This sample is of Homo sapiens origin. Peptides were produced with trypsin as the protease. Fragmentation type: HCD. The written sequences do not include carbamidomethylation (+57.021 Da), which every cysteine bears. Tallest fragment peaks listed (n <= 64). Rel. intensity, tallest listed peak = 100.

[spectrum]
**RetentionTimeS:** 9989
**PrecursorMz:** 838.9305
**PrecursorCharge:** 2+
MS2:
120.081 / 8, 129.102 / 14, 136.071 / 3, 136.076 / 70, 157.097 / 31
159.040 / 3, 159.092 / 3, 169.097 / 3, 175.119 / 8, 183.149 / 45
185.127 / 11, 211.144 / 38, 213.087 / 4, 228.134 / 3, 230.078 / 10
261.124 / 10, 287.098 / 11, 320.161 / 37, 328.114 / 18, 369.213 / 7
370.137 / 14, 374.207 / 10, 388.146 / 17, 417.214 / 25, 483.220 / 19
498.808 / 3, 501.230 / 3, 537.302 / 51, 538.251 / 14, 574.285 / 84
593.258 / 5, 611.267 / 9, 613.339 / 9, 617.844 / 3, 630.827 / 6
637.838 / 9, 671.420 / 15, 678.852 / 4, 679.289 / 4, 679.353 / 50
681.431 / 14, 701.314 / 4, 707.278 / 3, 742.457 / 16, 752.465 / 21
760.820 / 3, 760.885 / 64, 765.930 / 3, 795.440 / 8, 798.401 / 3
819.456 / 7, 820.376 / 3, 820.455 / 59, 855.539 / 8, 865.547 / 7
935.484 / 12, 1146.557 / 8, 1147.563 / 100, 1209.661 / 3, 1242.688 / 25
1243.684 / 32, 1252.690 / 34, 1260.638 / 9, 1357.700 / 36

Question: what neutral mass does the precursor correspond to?
It comes to 1675.846 Da, via (m/z − 1.00728) × 2.

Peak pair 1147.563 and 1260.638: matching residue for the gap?
Gap 113.075: leucine or isoleucine (L/I), residue mass 113.084.

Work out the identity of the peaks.
a1	129.102
imm Y	136.076
b1	157.097
PA internal	169.097
y1	175.119
PL-CO internal	183.149
PL internal	211.144
PD internal	213.087
b2	320.161
YPL internal	374.207
b3	417.214
y5	537.302
y11²⁺	574.285
y12²⁺	630.827
y13²⁺	679.353
y14²⁺	760.885
y8	820.455
y9	935.484
y11	1147.563
y12	1260.638
y13	1357.700

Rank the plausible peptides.
(+43.01)-IYPLPDDPSVPAPPR (confidence 0.90)